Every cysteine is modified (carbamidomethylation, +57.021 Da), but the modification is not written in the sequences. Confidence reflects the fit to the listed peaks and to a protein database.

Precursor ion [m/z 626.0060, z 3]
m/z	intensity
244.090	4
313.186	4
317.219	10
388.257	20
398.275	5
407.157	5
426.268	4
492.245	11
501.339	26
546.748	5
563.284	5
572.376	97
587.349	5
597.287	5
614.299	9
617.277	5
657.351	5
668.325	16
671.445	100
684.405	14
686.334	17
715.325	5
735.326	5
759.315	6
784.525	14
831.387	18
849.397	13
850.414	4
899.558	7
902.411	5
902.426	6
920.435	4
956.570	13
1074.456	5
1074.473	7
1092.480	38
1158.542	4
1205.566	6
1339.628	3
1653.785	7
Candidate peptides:
  EDIKEAYAGDIVALAGLK | near certain, 99%
Mods: none
Precursor mass error: -1.5 ppm
Intensity explained: 82%
Cleavages seen: 10 of 17
Organism: Caulobacter vibrioides
Precursor neutral mass: 1874.996 Da
Stretches of unproven order: E1-A6, G16-K18
Annotation:
671.445: y7
572.376: y6
1092.480: b10
501.339: y5
388.257: y4
831.387: b7-H2O
686.334: b6
668.325: b6-H2O
784.525: y8
849.397: b7
956.570: y10
492.245: internal-KEAY
317.219: y3
899.558: y9
1074.473: b10-H2O
902.426: b8-H2O
1205.566: b11
546.748: b10++
597.287: b5-H2O
407.157: internal-YAGD
313.186: internal-ALAG
920.435: b8
244.090: internal-AGD

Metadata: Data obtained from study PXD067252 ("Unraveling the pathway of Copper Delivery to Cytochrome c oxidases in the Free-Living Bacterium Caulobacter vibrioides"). The sample comes from Caulobacter vibrioides NA1000. Conditions of this sample: strain: NA1000; material: whole cells. Protease for the digest: trypsin. The instrument used was timsTOF Pro.